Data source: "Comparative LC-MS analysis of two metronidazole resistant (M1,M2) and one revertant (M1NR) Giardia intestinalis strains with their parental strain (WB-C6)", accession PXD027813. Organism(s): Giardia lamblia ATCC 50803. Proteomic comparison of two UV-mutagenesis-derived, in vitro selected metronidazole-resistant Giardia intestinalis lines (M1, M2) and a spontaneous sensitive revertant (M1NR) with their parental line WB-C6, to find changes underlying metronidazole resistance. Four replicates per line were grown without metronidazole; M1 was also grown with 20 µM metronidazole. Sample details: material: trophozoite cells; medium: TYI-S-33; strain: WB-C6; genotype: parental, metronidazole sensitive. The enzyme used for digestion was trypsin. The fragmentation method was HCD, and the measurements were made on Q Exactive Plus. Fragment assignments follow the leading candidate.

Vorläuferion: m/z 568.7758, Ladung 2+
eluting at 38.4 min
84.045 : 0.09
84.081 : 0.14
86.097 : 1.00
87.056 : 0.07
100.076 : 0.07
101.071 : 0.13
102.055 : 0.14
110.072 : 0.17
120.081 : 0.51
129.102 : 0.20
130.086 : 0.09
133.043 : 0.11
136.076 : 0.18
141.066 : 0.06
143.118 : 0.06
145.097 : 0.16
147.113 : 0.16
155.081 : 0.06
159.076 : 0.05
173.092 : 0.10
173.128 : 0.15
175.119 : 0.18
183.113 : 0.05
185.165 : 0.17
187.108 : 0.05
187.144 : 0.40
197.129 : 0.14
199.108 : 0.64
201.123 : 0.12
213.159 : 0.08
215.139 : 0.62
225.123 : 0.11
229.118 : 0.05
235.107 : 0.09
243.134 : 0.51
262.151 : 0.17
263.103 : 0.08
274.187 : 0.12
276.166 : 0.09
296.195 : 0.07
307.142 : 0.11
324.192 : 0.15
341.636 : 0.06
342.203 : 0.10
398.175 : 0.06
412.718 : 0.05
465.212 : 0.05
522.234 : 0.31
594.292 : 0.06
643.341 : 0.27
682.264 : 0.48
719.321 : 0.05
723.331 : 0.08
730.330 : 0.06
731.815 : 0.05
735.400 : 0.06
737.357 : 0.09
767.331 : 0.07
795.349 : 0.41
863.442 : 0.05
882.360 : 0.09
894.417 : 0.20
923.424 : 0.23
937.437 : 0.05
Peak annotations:
147.113: y1
307.142: y2
465.212: y4
522.234: y5
682.264: y6
341.636: y6(2+)
795.349: y7
398.175: y7(2+)
894.417: y8
243.134: b2
342.203: b3
129.102: y1-H2O
130.086: y1-NH3
225.123: b2-H2O
324.192: b3-H2O
102.055: a1
215.139: a2
141.066: internal GT-H2O
159.076: internal GT
185.165: internal LV-CO
213.159: internal LV
84.045: imm(E-H2O)
84.081: imm(K-NH3)
86.097: imm(L/I)
133.043: imm(C(cam))
Candidate: ELVLC(+57.02)GGTC(+57.02)K [secure, 99%]
Chemical formula: C46H81N13O16S2
Calculated mass: 1135.5366 Da
Share of listed intensity explained: 51%
Species: Giardia intestinalis
Precursor neutral mass: 1135.537 Da
Order not shown by the fragments: E1-L2, G7-T8